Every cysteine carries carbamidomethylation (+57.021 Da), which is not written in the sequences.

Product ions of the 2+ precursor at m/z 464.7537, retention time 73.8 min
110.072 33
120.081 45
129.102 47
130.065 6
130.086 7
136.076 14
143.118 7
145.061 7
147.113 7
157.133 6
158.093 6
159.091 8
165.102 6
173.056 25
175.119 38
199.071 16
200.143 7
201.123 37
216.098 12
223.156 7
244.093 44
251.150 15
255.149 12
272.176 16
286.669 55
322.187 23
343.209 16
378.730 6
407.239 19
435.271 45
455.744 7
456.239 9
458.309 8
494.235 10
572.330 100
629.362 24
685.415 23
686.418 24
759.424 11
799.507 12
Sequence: N[+0.9840]GAIHIFR (prob. 0.99)
Modified residues: deamidation on N1
Elemental formula: C42H65N13O11
Theoretical neutral mass: 927.4927 Da
Error: +0.2 ppm
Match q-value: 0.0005
Precursor neutral mass: 927.493 Da
Interpreted peaks: imm(H) 110.072 | imm(F) 120.081 | a2 145.061 | y1-NH3 158.093 | b2 173.056 | y1 175.119 | a3 216.098 | IH-CO internal 223.156 | b3 244.093 | IH internal 251.150 | y4^2 286.669 | y2 322.187 | y5^2 343.209 | y6^2 378.730 | y7^2 407.239 | y3 435.271 | parent-H2O^2 455.744 | parent-NH3^2 456.239 | b5 494.235 | y4 572.330 | y5 685.415

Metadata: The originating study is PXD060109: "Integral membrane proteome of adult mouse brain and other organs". The sample under study is from Mus musculus. The protein sample was treated with trypsin for digestion.